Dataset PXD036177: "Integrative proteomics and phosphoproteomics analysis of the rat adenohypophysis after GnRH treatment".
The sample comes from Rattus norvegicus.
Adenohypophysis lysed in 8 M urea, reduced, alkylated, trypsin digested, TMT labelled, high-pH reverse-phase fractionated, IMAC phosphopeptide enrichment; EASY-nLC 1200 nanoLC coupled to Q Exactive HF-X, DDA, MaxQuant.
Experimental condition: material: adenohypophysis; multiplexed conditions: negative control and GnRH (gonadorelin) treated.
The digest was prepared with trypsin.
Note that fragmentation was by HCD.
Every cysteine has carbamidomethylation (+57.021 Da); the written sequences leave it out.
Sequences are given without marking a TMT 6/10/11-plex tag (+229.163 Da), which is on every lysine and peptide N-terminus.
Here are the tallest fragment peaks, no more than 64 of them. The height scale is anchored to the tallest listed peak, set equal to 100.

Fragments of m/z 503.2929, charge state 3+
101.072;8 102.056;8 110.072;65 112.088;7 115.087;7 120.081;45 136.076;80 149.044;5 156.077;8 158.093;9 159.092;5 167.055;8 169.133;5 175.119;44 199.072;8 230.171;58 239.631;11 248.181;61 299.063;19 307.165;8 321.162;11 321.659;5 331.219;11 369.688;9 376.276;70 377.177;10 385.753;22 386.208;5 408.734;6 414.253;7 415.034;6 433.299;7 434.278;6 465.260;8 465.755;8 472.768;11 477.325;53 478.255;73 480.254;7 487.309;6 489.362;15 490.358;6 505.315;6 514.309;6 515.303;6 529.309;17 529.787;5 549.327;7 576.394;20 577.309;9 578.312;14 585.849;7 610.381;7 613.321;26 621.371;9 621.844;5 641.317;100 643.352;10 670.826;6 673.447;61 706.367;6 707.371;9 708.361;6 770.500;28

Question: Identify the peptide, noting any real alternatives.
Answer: TM(ox)YPPPVTK (99%)

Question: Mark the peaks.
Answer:
| m/z | ion |
|---|---|
| 376.28 | y1 |
| 477.33 | y2 |
| 576.39 | y3 |
| 673.45 | y4 |
| 770.50 | y5 |
| 385.75 | y5 2+ |
| 434.28 | y6 2+ |
| 331.22 | b1 |
| 478.26 | b2 |
| 641.32 | b3 |
| 414.25 | b2-CH4SO |
| 613.32 | a3 |
| 136.08 | immonium Y |
| 230.17 | intact tag |

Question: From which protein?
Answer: Elongator complex protein 1 (Elp1, Q8VHU4), residues 794 to 802; the same sequence is also encoded elsewhere (other genes: 1).

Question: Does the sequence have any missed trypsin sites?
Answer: Missed cleavages: none.

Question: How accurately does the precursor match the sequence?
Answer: Error in ppm: +3.1 (calculated m/z 503.2913).

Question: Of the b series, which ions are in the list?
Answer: b1, b2 and b3.